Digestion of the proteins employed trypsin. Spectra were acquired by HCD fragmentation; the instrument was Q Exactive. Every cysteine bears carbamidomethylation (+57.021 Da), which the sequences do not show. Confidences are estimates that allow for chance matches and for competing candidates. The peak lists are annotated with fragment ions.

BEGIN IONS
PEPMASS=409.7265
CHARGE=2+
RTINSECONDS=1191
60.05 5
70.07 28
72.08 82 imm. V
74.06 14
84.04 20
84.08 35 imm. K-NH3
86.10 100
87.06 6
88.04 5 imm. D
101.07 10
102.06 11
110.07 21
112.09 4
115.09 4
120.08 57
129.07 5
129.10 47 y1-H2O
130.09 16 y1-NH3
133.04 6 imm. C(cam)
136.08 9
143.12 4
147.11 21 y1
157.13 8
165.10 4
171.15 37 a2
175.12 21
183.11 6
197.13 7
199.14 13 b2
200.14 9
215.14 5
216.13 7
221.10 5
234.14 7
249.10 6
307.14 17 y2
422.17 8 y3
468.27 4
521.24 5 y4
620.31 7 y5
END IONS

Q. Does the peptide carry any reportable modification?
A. No modification to report.

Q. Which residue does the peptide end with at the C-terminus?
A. Residue: lysine (K).

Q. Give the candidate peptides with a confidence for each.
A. VVVVDCK (0.99)

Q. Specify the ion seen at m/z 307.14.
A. What appears at m/z 307.14 is y2, namely the last 2 residues (CK), charge 1+.